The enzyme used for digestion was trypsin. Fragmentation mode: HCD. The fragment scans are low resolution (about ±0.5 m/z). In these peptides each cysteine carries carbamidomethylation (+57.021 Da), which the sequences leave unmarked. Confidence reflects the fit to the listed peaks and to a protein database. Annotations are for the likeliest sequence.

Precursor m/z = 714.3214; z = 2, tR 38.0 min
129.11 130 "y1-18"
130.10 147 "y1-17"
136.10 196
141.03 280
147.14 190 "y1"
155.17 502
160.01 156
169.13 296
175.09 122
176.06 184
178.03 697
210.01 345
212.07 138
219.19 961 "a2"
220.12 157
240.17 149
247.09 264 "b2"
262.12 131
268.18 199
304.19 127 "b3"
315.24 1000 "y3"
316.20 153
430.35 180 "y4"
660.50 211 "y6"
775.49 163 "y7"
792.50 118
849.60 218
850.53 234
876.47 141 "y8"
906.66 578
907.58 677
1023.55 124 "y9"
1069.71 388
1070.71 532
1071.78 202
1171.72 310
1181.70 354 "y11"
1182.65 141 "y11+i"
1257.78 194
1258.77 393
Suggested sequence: M[+15.9949]VGTFTDTEDPAK, 0.99
Modifications: oxidation on M1
Elemental formula: C60H94N14O24S
Theoretical neutral mass: 1426.6286 Da
Error: -0.3 ppm
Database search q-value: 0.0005
Precursor neutral mass: 1426.628 Da
Specificity: one end was not made by the enzyme